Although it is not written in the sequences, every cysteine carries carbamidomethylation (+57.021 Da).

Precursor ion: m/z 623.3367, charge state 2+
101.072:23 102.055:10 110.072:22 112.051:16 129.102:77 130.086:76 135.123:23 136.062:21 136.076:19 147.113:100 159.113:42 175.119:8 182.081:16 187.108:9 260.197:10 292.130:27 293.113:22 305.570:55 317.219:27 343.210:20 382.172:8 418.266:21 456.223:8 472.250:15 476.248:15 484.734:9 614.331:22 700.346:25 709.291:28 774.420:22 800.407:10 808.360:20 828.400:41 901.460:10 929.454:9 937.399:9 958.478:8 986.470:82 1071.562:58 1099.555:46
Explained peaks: 147.113 -> y1; 260.197 -> y2; 317.219 -> y3; 418.266 -> y4; 774.420 -> y7; 187.108 -> b2; 343.210 -> b3; 472.250 -> b4; 700.346 -> b6; 828.400 -> b7; 929.454 -> b8; 986.470 -> b9; 1099.555 -> b10; 129.102 -> y1-18; 130.086 -> y1-17; 456.223 -> b8-18^2+; 484.734 -> b9-18^2+; 159.113 -> a2; 800.407 -> a7; 901.460 -> a8; 958.478 -> a9; 1071.562 -> a10; 614.331 -> precursor-18^2+; 101.072 -> imm(Q); 102.055 -> imm(E)
Possible sequences: {"SVREPMQTGIK": "99%"}
Mods: none
Molecular formula: C52H92N16O17S
Calculated mass: 1244.6547 Da
Source protein: ATP synthase F(1) complex subunit alpha, mitochondrial (Atp5f1a, Q03265)
Location: 184-194
Termini: one end was not made by the enzyme
Order not fixed by the main ion series: S1-V2, P5-M6

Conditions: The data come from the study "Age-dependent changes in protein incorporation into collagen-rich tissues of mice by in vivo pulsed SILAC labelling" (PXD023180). The sample was prepared from Mus musculus. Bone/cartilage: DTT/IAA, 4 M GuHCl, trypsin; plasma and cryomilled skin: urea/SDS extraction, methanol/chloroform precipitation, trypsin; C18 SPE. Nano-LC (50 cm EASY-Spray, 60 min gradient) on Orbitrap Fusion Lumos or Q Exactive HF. Proteins were subjected to digestion with trypsin. Precursor fragmentation: HCD.